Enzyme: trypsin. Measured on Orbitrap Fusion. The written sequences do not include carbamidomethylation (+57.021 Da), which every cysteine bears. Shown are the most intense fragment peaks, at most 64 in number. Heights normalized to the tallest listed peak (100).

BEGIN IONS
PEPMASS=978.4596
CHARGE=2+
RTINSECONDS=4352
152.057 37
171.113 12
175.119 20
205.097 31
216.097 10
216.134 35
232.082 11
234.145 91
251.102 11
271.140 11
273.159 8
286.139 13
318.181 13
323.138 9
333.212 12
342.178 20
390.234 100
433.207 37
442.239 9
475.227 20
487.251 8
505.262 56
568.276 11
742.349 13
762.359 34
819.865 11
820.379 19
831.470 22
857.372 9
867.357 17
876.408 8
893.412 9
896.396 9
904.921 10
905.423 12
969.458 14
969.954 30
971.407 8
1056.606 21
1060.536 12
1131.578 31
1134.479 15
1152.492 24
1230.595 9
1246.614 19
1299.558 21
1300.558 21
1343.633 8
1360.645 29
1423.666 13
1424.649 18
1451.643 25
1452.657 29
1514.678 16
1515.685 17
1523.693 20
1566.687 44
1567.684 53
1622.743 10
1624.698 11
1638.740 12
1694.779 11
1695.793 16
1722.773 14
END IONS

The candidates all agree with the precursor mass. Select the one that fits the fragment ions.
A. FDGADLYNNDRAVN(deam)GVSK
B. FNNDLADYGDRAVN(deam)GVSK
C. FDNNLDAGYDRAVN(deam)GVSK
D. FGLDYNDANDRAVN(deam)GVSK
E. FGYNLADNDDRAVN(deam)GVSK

Best fit: D
Looking at matched b and y ions, we get 12 for A, 11 for B, 10 for C, 21 for D and 12 for E.

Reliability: firm, 99%
What each peak is: int GL = 171.113, b2 = 205.097, y2-H2O = 216.134, y2 = 234.145, int GLD = 286.139, b3 = 318.181, y3 = 333.212, y4 = 390.234, b4 = 433.207, int DRAV = 442.239, y5-H2O = 487.251, y5 = 505.262, y14++ = 762.359, y15++ = 819.865, y8 = 831.470, y16++ = 876.408, y17++ = 904.921, y17++ isotope = 905.423, precursor-H2O++ = 969.458, precursor-NH3++ = 969.954, y10 = 1060.536, y11 = 1131.578, y12 = 1246.614, y13-NH3 = 1343.633, y13 = 1360.645, a13 = 1423.666, b13 = 1451.643, b13 isotope = 1452.657, y14 = 1523.693, b14 = 1566.687, b14 isotope = 1567.684, y15 = 1638.740, a16 = 1694.779, a16 isotope = 1695.793, b16 = 1722.773